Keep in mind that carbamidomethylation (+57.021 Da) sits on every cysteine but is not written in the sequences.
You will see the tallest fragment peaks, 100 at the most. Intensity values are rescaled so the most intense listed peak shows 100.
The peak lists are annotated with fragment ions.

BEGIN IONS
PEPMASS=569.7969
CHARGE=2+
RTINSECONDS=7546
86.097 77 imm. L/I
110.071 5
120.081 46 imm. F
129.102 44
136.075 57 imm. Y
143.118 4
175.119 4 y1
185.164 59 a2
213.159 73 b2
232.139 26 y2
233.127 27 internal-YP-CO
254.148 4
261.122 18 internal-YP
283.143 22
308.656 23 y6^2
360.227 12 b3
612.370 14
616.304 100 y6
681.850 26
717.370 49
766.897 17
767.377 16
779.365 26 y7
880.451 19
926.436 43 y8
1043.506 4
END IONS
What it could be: {"VLFYPTADGR": 0.99}
Chemical formula: C53H79N13O15; Cleavages seen: 5 of 9; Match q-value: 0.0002; Source protein: Uncharacterized protein (PP_0019, Q88RW0); Residues: 170-179; Organism: Pseudomonas putida; Measured neutral mass: 1137.579 Da; Residues whose order the peaks leave open: V1-L2, P5-D8

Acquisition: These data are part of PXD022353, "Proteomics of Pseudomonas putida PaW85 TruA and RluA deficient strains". The biological material was derived from Pseudomonas putida KT2440. Experimental condition: strain: PaW85 (KT2440 isogenic); material: whole cells; genotype: truA deletion; medium: M9 glucose + casamino acids; time: mid-log phase. Proteolysis was carried out with trypsin. Tandem mass spectra were obtained on LTQ Orbitrap XL.